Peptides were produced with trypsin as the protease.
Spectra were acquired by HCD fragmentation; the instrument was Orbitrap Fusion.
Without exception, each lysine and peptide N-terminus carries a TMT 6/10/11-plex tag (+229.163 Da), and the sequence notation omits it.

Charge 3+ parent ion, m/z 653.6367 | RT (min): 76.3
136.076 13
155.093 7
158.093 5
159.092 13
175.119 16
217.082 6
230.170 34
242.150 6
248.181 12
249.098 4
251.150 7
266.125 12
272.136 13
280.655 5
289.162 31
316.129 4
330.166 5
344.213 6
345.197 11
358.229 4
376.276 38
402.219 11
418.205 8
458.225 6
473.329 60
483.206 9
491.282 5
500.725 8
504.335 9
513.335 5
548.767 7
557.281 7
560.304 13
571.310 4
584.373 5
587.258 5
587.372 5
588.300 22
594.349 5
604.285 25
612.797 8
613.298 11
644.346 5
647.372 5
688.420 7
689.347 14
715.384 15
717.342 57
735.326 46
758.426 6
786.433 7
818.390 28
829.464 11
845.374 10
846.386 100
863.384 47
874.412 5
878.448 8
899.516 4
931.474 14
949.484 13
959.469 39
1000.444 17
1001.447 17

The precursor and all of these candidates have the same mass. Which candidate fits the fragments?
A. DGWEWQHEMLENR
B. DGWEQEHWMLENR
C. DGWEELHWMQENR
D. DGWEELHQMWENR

The peptide is DGWEELHQMWENR (D). Matching the b and y ions to the spectrum gives 7 for A, 7 for B, 13 for C and 16 for D.

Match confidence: very strong
What each peak is: y1 +R 175.119 | y2 +N 289.162 | y3 +E 418.205 | y4 +W 604.285 | y5 +M 735.326 | y6 +Q 863.384 | y7 +H 1000.444 | y7++ 500.725 | b1 +D 345.197 | b2 +G 402.219 | b3 +W 588.300 | b4 +E 717.342 | b5 +E 846.386 | b6 +L 959.469 | b7++ +H 548.767 | b8++ +Q 612.797 | y1-NH3 158.093 | y2-NH3 272.136 | y4-NH3 587.258 | y6-H2O 845.374 | a3 560.304 | a4 689.347 | a5 818.390 | a6 931.474 | int. LH 251.150 | int. HQ 266.125 | int. WE 316.129 | W immonium 159.092 | cleaved tag 230.170 | b8++ isotope 613.298 | y7 isotope 1001.447